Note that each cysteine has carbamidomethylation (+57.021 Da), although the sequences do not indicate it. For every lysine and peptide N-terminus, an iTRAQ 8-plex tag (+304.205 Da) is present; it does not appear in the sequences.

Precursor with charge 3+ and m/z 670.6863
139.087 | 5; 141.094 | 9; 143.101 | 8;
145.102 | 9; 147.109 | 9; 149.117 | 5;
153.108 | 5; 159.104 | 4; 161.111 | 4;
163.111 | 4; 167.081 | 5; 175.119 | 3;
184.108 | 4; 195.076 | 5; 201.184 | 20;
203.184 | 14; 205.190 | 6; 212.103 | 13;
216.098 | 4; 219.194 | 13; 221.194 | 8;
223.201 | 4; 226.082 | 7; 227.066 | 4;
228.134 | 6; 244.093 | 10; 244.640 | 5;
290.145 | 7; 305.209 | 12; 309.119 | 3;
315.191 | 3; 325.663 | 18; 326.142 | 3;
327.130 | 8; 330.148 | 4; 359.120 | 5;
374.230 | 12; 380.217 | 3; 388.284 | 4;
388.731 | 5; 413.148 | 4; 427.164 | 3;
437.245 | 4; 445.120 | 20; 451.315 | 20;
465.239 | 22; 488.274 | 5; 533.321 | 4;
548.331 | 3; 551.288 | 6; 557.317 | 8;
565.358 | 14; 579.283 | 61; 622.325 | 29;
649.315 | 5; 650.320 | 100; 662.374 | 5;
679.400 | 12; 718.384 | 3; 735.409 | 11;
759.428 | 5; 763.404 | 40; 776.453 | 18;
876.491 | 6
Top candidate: CNAIINEDPNNK
Estimated probability: 99%
Modifications: only the fixed ones
Formula: C70[13C]14H140N24[15N]2O28S
Precursor error: -4.5 ppm
Intensity explained: 64%
Backbone bonds with an ion: 9 of 11
From protein: Kinesin-like protein KIF1A (Kif1a, F1M4A4)
Location: 356-367
Measured neutral mass: 2009.037 Da
Interpreted peaks: 451.315 y1+ +K, 565.358 y2+ +N, 679.400 y3+ +N, 776.453 y4+ +P, 388.731 y4++, 465.239 b1+ +C, 579.283 b2+ +N, 650.320 b3+ +A, 763.404 b4+ +I, 876.491 b5+ +I, 548.331 y2-NH3+, 662.374 y3-NH3+, 759.428 y4-NH3+, 380.217 y4-NH3++, 437.245 a1+, 551.288 a2+, 622.325 a3+, 735.409 a4+, 184.108 internal PN-CO, 212.103 internal PN, 216.098 internal NE-CO, 226.082 internal NE-H2O, 228.134 internal IN, 244.093 internal NE, 326.142 internal PNN, 327.130 internal DPN, 359.120 internal NED, 305.209 cleaved tag

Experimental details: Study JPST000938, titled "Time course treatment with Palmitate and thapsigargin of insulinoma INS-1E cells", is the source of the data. Material from Rattus rattus was analysed. Conditions of this sample: material: INS-1E insulinoma cells; strain: INS-1E. Digest: trypsin. Instrument and fragmentation method: LTQ Orbitrap Velos, HCD.